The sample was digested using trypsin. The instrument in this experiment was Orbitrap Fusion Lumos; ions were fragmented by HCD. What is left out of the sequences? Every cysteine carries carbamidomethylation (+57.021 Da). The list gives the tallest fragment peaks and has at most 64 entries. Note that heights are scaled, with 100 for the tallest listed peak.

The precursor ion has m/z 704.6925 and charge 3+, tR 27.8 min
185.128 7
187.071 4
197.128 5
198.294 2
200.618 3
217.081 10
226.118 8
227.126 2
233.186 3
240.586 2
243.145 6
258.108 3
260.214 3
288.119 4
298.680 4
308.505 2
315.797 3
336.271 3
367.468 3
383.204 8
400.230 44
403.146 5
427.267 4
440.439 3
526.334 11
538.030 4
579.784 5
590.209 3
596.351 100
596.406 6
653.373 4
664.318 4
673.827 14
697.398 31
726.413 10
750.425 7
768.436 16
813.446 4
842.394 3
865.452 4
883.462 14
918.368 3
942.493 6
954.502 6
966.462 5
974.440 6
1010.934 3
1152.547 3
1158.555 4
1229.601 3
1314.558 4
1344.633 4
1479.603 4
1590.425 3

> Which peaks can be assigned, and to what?
400.23 y3 +PQR | 200.62 y3(2+) | 596.35 y5 +PV | 298.68 y5(2+) | 697.40 y6 +T | 768.44 y7 +A | 883.46 y8 +D | 954.50 y9 +A | 185.13 b2 +AL | 427.27 b4 +NK | 526.33 b5 +V | 726.41 b7 +AE | 813.45 b8 +S | 942.49 b9 +E | 1158.56 b11 +TD | 579.78 b11(2+) | 1229.60 b12 +A | 1344.63 b13 +D | 383.20 y3-NH3 | 750.43 y7-H2O | 865.45 y8-H2O | 187.07 int. DA | 197.13 int. PV | 217.08 int. ES | 226.12 int. PQ | 243.15 int. NK | 258.11 int. ADA | 288.12 int. AES | 403.15 int. TDAD

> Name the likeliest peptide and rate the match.
ALNKVAESETDADATPVPQR, probability 99%

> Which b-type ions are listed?
b2, b4, b5, b7, b8, b9, b11, b12 and b13.

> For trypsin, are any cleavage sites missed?
1 in total, after K4.

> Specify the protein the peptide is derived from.
Fumarate reductase (CTHT_0047930, G0SAV6, Chaetomium thermophilum), residues 231 to 250.